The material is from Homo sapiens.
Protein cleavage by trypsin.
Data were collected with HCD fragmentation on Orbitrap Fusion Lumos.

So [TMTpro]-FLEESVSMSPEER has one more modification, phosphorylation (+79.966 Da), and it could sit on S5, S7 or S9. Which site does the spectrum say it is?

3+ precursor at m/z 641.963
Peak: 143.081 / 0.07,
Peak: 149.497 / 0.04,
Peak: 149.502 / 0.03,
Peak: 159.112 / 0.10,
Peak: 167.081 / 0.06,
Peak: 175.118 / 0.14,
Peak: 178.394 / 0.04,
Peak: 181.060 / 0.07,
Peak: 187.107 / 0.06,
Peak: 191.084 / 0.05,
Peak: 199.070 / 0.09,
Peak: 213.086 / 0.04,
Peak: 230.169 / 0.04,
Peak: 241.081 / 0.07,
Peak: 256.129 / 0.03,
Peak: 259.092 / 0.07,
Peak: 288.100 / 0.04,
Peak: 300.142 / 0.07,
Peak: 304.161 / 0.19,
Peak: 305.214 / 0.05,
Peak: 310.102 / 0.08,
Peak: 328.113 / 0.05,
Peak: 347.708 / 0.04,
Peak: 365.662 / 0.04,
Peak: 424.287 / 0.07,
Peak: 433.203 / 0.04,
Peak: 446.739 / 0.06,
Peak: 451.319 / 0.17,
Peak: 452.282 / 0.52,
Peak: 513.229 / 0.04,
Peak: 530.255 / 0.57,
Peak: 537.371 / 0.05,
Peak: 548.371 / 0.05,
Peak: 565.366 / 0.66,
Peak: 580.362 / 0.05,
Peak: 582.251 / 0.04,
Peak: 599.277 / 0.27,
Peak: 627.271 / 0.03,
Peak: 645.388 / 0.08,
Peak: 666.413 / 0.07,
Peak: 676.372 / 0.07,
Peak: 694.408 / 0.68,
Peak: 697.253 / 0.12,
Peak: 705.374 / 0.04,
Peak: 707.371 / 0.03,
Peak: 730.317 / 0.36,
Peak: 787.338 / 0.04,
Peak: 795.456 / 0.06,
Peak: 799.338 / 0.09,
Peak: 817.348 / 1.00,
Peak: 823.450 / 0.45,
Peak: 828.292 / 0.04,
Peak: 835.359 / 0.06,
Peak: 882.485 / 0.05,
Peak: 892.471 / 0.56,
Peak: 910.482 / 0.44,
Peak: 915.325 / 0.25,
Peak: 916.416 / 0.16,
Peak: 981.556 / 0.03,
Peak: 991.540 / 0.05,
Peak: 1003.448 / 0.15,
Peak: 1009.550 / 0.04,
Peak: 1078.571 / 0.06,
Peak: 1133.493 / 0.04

Position of the modification: S9. Written out: [TMTpro]-FLEESVSMS[Phospho]PEER. It is S9, and not S7, that fits y5 at 697.253 and y6 at 828.292. Evidence: y5 at 697.253, b5 at 910.482 and y7 at 915.325. Fits S9. Does not fit S5.

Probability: 0.99
Annotation: 175.118 y1, 304.161 y2, 433.203 y3, 530.255 y4, 697.253 y5, 828.292 y6, 915.325 y7, 452.282 b1, 565.366 b2, 694.408 b3, 823.450 b4, 910.482 b5, 1009.550 b6, 513.229 y4-NH3, 599.277 y5-H3PO4, 300.142 y5-H3PO4++, 730.317 y6-H3PO4, 365.662 y6-H3PO4++, 817.348 y7-H3PO4, 916.416 y8-H3PO4, 1003.448 y9-H3PO4, 892.471 b5-H2O, 991.540 b6-H2O, 1078.571 b7-H2O, 424.287 a1, 537.371 a2, 666.413 a3, 795.456 a4, 882.485 a5, 981.556 a6, 159.112 int SV-CO, 187.107 int SV, 241.081 int EE-H2O, 259.092 int EE, 305.214 tag ion